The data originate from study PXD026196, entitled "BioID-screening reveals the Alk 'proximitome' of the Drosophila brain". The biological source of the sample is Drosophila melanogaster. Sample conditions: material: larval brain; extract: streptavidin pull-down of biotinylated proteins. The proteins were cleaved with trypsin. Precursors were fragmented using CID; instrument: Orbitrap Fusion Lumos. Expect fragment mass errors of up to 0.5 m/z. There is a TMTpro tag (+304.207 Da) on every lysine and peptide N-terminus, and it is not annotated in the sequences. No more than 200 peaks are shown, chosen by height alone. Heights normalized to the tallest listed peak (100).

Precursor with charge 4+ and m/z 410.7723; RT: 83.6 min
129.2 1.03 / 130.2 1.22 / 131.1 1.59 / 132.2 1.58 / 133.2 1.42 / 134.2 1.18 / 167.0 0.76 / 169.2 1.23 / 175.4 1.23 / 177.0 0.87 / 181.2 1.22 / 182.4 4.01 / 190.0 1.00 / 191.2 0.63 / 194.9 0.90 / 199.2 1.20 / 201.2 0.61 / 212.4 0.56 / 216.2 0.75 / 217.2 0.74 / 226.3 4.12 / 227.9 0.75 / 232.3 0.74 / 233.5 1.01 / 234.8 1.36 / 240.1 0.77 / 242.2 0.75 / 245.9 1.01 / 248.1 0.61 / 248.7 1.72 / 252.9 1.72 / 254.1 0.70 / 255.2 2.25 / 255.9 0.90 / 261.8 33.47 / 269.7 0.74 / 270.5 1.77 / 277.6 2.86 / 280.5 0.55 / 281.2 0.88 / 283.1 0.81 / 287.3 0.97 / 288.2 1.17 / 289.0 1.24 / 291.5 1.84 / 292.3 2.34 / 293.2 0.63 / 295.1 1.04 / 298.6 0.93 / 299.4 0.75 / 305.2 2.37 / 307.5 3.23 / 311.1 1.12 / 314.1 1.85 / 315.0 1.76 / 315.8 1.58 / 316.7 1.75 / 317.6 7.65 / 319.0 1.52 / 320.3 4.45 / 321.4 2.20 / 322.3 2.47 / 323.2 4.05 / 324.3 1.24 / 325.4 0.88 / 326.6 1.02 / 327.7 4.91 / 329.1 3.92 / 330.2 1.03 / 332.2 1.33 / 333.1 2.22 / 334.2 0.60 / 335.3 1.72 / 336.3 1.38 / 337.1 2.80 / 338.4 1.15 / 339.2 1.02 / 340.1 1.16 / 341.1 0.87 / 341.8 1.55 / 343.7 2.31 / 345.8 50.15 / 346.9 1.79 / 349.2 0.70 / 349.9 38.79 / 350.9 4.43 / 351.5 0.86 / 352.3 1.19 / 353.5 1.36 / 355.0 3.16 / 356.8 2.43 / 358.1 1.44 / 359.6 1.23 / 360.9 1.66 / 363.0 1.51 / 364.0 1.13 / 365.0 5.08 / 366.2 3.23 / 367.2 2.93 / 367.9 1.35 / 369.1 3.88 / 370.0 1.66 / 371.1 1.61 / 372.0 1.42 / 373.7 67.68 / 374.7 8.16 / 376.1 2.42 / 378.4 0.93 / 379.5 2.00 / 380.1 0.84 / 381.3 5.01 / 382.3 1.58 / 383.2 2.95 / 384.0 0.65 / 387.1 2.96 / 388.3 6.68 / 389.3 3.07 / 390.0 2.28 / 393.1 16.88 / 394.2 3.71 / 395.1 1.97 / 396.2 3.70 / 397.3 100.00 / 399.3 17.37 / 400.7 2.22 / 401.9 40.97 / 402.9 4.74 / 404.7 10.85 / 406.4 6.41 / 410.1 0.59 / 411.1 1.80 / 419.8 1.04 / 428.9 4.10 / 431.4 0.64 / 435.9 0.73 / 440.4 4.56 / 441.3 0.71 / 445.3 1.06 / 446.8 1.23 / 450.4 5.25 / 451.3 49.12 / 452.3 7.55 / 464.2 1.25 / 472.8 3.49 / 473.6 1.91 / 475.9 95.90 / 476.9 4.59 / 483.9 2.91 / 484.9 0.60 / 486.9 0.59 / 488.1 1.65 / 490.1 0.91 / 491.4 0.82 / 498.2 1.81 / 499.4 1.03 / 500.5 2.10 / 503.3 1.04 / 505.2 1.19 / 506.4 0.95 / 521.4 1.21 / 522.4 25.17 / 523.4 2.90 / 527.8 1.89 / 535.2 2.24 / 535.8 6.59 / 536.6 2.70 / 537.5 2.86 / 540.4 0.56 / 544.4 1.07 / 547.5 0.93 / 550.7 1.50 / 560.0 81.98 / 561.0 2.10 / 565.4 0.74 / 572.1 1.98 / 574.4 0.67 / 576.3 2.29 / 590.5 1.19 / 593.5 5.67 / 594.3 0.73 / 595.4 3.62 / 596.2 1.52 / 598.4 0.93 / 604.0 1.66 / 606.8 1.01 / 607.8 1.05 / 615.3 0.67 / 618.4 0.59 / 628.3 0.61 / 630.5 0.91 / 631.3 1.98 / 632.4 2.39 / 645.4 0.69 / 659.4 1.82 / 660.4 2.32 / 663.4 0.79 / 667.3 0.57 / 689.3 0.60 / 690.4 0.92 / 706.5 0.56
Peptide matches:
1) KAAAPAAK (99%)
Modifications: only the fixed ones
Molecular formula: C56[13C]21H133N13[15N]6O18
Error: -0.1 ppm
Intensity explained: 36%
Backbone bonds with an ion: 5 of 7
Organism: Drosophila melanogaster
Explained peaks: 475.9 (b4(2+)), 560.0 (b6(2+)), 345.8 (y4(2+)), 451.3 (y1), 261.8 (y2(2+)), 522.4 (y2), 404.7 (b2(2+)), 593.5 (y3), 523.4 (y2 isotope), 594.3 (y3 isotope)